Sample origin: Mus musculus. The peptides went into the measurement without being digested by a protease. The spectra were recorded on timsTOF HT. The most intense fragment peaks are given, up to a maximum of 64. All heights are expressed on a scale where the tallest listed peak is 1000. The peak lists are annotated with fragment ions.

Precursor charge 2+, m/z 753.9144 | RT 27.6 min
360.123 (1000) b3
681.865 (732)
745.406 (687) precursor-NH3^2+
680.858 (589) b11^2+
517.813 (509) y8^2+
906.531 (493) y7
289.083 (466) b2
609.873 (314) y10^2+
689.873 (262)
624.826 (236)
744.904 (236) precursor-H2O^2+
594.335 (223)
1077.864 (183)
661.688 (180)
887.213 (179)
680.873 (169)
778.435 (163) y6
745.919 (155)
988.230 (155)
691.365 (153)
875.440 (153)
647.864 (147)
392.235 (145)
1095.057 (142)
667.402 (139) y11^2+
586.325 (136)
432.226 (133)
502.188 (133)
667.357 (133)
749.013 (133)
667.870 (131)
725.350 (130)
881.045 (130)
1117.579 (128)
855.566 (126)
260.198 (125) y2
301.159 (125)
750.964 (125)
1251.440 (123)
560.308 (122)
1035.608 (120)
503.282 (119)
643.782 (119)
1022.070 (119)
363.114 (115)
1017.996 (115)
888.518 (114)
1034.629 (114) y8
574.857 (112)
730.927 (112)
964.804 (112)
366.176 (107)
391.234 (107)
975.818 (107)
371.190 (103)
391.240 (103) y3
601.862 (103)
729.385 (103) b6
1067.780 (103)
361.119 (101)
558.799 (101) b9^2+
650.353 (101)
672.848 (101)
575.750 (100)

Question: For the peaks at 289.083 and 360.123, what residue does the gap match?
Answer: Gap: 71.040 | Match: alanine (A) | Residue mass: 71.037

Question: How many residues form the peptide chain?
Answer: It contains 12 residues.

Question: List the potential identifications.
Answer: [Acetyl]-MDAIKKKMQMLK, near certain

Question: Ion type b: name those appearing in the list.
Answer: b2, b3, b6, b9 and b11.

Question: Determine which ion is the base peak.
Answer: The identity of the m/z 360.123 peak is b3: the first 3 residues (MDA), charge 1+.

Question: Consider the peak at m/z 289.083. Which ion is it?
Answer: You are looking at b2 at m/z 289.083, which corresponds to the first 2 residues (MD), charge 1+.

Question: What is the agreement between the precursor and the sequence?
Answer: Calc. m/z 753.9139, error +0.7 ppm.